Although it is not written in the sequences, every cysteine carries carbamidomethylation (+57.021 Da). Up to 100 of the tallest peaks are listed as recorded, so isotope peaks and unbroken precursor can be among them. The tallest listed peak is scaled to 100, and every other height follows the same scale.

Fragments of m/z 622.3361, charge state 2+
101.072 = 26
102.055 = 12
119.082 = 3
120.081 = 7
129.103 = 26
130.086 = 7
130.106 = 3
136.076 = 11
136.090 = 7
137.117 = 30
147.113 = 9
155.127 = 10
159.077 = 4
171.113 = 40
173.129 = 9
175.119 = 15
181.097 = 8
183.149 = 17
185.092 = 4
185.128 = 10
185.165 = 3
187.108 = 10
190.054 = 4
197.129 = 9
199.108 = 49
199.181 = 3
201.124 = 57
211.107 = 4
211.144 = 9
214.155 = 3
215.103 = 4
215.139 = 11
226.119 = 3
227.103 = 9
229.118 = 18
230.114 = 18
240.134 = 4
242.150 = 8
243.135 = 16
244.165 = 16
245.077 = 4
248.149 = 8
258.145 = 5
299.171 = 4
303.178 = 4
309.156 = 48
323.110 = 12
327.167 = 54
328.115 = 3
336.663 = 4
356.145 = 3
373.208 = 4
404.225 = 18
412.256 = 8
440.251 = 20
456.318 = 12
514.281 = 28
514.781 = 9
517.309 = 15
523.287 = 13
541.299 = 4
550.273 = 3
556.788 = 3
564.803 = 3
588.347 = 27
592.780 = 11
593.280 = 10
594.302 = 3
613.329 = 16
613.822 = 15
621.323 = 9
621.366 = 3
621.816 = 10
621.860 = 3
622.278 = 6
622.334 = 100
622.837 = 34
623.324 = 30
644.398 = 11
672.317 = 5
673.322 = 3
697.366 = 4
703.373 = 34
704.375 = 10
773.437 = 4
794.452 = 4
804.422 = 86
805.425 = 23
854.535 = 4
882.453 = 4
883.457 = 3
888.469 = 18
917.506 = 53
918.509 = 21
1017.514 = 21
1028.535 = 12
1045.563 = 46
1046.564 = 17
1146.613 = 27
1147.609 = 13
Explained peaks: 175.119 is y1+; 303.178 is y2+; 404.225 is y3+; 517.309 is y4+; 588.347 is y5+; 703.373 is y6+; 804.422 is y7+; 917.506 is y8+; 1045.563 is y9+; 523.287 is y9++; 1146.613 is y10+; 199.108 is b2+; 327.167 is b3+; 440.251 is b4+; 541.299 is b5+; 1028.535 is y9-NH3+; 514.281 is y9-H2O++; 564.803 is y10-H2O++; 181.097 is b2-H2O+; 309.156 is b3-H2O+; 171.113 is a2+; 299.171 is a3+; 412.256 is a4+; 613.329 is prec-H2O++; 613.822 is prec-NH3++; 622.334 is prec++; 185.128 is internal AL; 197.129 is internal LT-H2O; 214.155 is internal QL-CO; 215.139 is internal LT; 230.114 is internal TQ; 242.150 is internal QL; 101.072 is immonium Q; 514.781 is y9-H2O++ 13C; 622.837 is prec++ 13C; 704.375 is y6+ 13C; 805.425 is y7+ 13C; 918.509 is y8+ 13C; 1046.564 is y9+ 13C; 1147.609 is y10+ 13C
Candidate: PTQLTDALTQR
Assignment confidence: near certain, 99%
PTMs: none; Theoretical neutral mass: 1242.6568 Da; Precursor mass error: +0.7 ppm; Explained intensity: 64%; Cleavages seen: 10 of 10; Organism: Homo sapiens; Precursor neutral mass: 1242.658 Da; Residues the ladder does not order: none

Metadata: The sample derives from Homo sapiens. Sample details: material: cells; strain: 143B.TK- and its rho0 derivative (mixed); method: SILAC labelling, Q Exactive; silac mix: rho0 cells versus parental 143B.TK- cells. Dissociation method: HCD.